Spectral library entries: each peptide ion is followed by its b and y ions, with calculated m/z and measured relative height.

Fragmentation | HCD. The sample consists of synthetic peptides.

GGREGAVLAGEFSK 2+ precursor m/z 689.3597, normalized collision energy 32
147.113 29 y(1)+
234.145 58 y(2)+
271.151 3 b(3)+
370.706 3 b(8)++
381.213 41 y(3)+
400.194 2 b(4)+
434.735 3 b(10)++
499.257 7 b(11)++
510.256 6 y(4)+
528.253 2 b(6)+
567.277 26 y(5)+
572.791 3 b(12)++
616.307 2 b(13)++
627.321 24 b(7)+
632.338 2 y(12)++
638.314 24 y(6)+
740.405 34 b(8)+
751.398 12 y(7)+
811.442 29 b(9)+
850.467 6 y(8)+
868.464 24 b(10)+
978.525 3 y(10)+
997.506 100 b(11)+
1107.568 3 y(11)+
1144.575 30 b(12)+
1231.607 16 b(13)+

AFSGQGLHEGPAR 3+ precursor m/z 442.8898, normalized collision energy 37
175.119 26 y(1)+
219.113 18 b(2)+
246.156 2 y(2)+
333.670 57 y(6)++
343.209 13 y(3)+
390.212 6 y(7)++
400.230 100 y(4)+
418.722 13 y(8)++
482.752 2 y(9)++
511.262 21 y(10)++
529.273 69 y(5)+
548.246 3 b(6)+
554.778 19 y(11)++
666.332 71 y(6)+
779.416 11 y(7)+
836.437 39 y(8)+
964.496 2 y(9)+
1021.517 2 y(10)+
1108.549 1 y(11)+

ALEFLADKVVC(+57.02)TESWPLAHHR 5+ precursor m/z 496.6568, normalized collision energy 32
175.119 17 y(1)+
185.128 32 b(2)+
225.122 4 y(3)++
260.641 6 y(4)++
312.178 11 y(2)+
314.171 13 b(3)+
317.183 7 y(5)++
365.709 100 y(6)++
444.745 3 b(8)++
449.237 15 y(3)+
458.749 11 y(7)++
461.239 10 b(4)+
494.279 2 b(9)++
502.265 22 y(8)++
520.274 37 y(4)+
566.786 7 y(9)++
574.324 9 b(5)+
612.305 2 y(15)+++
617.310 3 y(10)++
633.358 19 y(5)+
635.984 3 y(16)+++
645.361 3 b(6)+
697.325 5 y(11)++
730.411 74 y(6)+
746.859 3 y(12)++
760.388 4 b(7)+
860.441 2 y(14)++
888.483 6 b(8)+
916.490 3 y(7)+
987.551 12 b(9)+
1003.522 2 y(8)+
1086.619 4 b(10)+

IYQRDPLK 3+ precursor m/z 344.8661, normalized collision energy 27
147.113 46 y(1)+
260.197 11 y(2)+
277.155 2 b(2)+
338.674 3 b(5)++
357.250 76 y(3)+
378.722 19 y(6)++
387.201 2 b(6)++
460.253 100 y(7)++
628.378 6 y(5)+
676.341 3 b(5)+
756.436 5 y(6)+
773.394 38 b(6)+

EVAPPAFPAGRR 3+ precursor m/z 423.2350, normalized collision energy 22
175.119 1 y(1)+
229.118 7 b(2)+
278.669 2 y(5)++
300.155 1 b(3)+
352.204 2 y(6)++
387.722 3 y(7)++
436.248 71 y(8)++
484.775 100 y(9)++
520.293 77 y(10)++
556.331 2 y(5)+
569.828 2 y(11)++

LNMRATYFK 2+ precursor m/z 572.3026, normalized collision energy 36
147.113 73 y(1)+
228.134 8 b(2)+
294.181 40 y(2)+
515.276 6 b(4)+
515.761 7 y(8)++
586.313 5 b(5)+
687.361 48 b(6)+
850.424 100 b(7)+
916.471 5 y(7)+
997.492 33 b(8)+
1030.514 20 y(8)+

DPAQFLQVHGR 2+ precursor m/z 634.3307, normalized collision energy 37
175.119 20 y(1)+
213.087 54 b(2)+
232.140 34 y(2)+
284.124 48 b(3)+
355.209 2 y(6)++
369.199 41 y(3)+
412.183 27 b(4)+
428.743 3 y(7)++
468.268 34 y(4)+
492.772 1 y(8)++
528.291 4 y(9)++
559.251 11 b(5)+
576.817 4 y(10)++
596.326 48 y(5)+
672.335 5 b(6)+
709.410 73 y(6)+
800.394 2 b(7)+
856.479 100 y(7)+
899.462 1 b(8)+
984.537 47 y(8)+
1055.574 34 y(9)+

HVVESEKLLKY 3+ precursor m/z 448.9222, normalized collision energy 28
182.081 100 y(1)+
237.135 75 b(2)+
268.676 3 y(4)++
310.176 34 y(2)+
332.723 16 y(5)++
336.203 21 b(3)+
397.245 2 y(6)++
405.211 5 b(7)++
423.260 16 y(3)+
440.761 22 y(7)++
461.753 48 b(8)++
465.246 32 b(4)+
505.282 6 y(8)++
518.295 37 b(9)++
536.344 25 y(4)+
552.278 16 b(5)+
554.816 34 y(9)++
582.343 47 b(10)++
604.350 20 y(10)++
664.439 14 y(5)+
681.320 26 b(6)+
793.482 2 y(6)+
809.415 13 b(7)+
880.514 8 y(7)+
922.499 8 b(8)+
1009.556 6 y(8)+
1035.583 11 b(9)+

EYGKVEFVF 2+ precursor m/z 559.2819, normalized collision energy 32
166.086 100 y(1)+
265.155 12 y(2)+
293.113 3 b(2)+
577.298 6 b(5)+
706.341 15 b(6)+
825.451 11 y(7)+
853.409 27 b(7)+
952.477 6 b(8)+

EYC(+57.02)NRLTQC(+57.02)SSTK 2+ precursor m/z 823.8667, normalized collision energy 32
147.113 56 y(1)+
248.160 100 y(2)+
335.193 67 y(3)+
422.225 44 y(4)+
582.255 100 y(5)+
710.314 33 y(6)+
759.345 78 y(12)++
811.361 56 y(7)+
836.372 44 b(6)+
937.420 56 b(7)+
1065.478 56 b(8)+
1399.573 67 b(11)+
1500.621 33 b(12)+

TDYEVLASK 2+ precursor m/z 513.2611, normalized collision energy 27
147.113 4 y(1)+
217.082 81 b(2)+
234.145 15 y(2)+
305.182 23 y(3)+
380.145 9 b(3)+
405.224 19 y(7)++
418.266 26 y(4)+
509.188 7 b(4)+
517.334 41 y(5)+
608.256 3 b(5)+
646.377 45 y(6)+
809.440 100 y(7)+
924.467 20 y(8)+

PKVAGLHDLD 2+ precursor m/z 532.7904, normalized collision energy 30
226.155 94 b(2)+
247.129 23 y(2)+
325.223 48 b(3)+
352.216 13 b(7)++
409.730 98 b(8)++
466.272 70 b(9)++
484.264 27 y(9)++
499.215 42 y(4)+
566.366 22 b(6)+
669.320 23 y(6)+
703.425 11 b(7)+
740.357 54 y(7)+
818.452 21 b(8)+
839.426 100 y(8)+
967.521 23 y(9)+

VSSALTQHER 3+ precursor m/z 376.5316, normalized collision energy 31
175.119 30 y(1)+
187.108 12 b(2)+
285.143 3 y(4)++
304.162 13 y(2)+
335.667 20 y(5)++
392.209 24 y(6)++
427.728 16 y(7)++
441.220 34 y(3)+
471.244 14 y(8)++
514.760 13 y(9)++
569.279 38 y(4)+
670.327 100 y(5)+
783.411 42 y(6)+
854.448 21 y(7)+
941.480 2 y(8)+

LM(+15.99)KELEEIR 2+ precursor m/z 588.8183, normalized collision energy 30
175.119 10 y(1)+
261.127 26 b(2)+
288.203 29 y(2)+
389.222 3 b(3)+
417.246 9 y(3)+
458.759 34 y(7)++
518.264 7 b(4)+
532.276 46 y(8)++
546.288 15 y(4)+
631.348 2 b(5)+
659.372 40 y(5)+
760.391 2 b(6)+
788.415 59 y(6)+
889.434 4 b(7)+
916.510 100 y(7)+
1063.545 3 y(8)+